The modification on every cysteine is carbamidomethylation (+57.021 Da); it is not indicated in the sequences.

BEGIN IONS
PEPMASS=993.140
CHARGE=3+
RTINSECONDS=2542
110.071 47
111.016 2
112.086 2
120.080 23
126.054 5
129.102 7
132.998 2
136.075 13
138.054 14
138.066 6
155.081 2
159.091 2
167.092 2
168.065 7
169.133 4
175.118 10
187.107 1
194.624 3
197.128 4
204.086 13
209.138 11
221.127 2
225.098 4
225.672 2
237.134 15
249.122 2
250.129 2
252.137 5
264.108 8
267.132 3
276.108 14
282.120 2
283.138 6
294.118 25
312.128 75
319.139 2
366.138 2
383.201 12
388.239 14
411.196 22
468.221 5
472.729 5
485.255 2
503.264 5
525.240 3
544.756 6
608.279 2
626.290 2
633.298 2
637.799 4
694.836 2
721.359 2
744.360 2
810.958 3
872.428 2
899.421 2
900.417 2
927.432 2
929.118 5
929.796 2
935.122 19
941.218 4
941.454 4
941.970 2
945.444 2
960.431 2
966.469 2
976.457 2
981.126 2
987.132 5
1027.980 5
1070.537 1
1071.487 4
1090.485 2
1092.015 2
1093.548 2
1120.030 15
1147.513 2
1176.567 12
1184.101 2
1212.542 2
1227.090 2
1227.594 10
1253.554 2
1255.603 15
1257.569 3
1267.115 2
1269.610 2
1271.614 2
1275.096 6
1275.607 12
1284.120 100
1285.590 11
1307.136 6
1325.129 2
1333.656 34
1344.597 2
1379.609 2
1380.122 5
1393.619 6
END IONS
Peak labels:
175.118,y1 +R
388.239,y3 +GR
194.624,y3++
503.264,y4 +D
252.137,y4++
472.729,y9++
544.756,y11++ +GS
637.799,y12++ +W
872.428,y16++
1120.030,y20++
1176.567,y21++ +L
1227.090,y22++ +T
1255.603,y23++ +G
1284.120,y24++ +G
1333.656,y25++ +V
935.122,y26+++ +H
312.128,b3 +SSH
411.196,b4 +V
468.221,b5 +G
525.240,b6 +G
626.290,b7 +T
485.255,y4-H2O
927.432,y9-NH3
1071.487,y11-NH3
1257.569,y12-NH3
1275.096,y24-H2O++
1275.607,y24-NH3++
1325.129,y25-NH3++
294.118,b3-H2O
608.279,b7-H2O
721.359,b8-H2O
383.201,a4
987.132,prec-H2O+++
209.138,internal HV-CO
225.098,internal SH
237.134,internal HV
110.071,imm. H
112.086,imm. R-NH3
120.080,imm. F
136.075,imm. Y
159.091,imm. W
ID: SSHVGGTLGQFYQEVLWGSPAASDDGRR
Match confidence: 90%
Formula: C129H193N39O43
Calculated mass: 2976.4114 Da
Share of listed intensity explained: 72%
Bonds covered: 14 of 27
Protein match: Inter-alpha-trypsin inhibitor heavy chain H4 (ITIH4, Q14624)
Stretches of unproven order: G9-Y12, Q13-L16, G18-S19, P20-D24, G26-R27

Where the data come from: Species sampled: Homo sapiens. Ion dissociation was performed by HCD.